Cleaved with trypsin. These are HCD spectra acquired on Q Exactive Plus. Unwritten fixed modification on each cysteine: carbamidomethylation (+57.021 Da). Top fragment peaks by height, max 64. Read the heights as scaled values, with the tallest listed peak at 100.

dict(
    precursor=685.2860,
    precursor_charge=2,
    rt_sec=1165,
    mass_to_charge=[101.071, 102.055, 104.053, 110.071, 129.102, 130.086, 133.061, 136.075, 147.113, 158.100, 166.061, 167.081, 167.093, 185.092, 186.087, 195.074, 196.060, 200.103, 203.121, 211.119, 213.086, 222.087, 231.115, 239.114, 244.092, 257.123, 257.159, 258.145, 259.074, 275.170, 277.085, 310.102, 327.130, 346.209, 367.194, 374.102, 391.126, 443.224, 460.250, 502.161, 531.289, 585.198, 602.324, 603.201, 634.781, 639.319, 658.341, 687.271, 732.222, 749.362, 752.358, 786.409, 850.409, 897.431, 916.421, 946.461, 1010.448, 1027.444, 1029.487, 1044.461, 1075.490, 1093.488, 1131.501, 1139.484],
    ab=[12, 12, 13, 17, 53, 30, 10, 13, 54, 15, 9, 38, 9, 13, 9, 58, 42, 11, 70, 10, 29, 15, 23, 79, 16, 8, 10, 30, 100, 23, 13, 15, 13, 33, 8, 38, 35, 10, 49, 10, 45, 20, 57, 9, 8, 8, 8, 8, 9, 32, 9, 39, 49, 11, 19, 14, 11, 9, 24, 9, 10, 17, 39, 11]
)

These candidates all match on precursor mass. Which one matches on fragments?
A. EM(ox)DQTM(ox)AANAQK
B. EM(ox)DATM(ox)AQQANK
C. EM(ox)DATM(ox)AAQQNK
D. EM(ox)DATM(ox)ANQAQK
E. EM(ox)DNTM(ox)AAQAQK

A, which is EM(ox)DQTM(ox)AANAQK.

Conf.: 90%
Peak identities: imm Q at 101.071, a_1 at 102.055, imm M at 104.053, y_1-H2O at 129.102, y_1-NH3 at 130.086, y_1 at 147.113, internal AN at 186.087, internal AQ at 200.103, b_2-CH4SO at 213.086, internal DQ at 244.092, internal AAN at 257.123, y_2-H2O at 257.159, y_2-NH3 at 258.145, b_2-H2O at 259.074, y_2 at 275.170, b_2 at 277.085, y_3 at 346.209, b_3-H2O at 374.102, internal M(ox)DQ at 391.126, y_4-NH3 at 443.224, y_4 at 460.250, b_4-H2O at 502.161, y_5 at 531.289, y_6 at 602.324, b_5-H2O at 603.201, y_7 at 749.362, y_8-CH4SO at 786.409, y_8 at 850.409, y_10-CH4SO at 1029.487, y_10-H2O at 1075.490, y_10 at 1093.488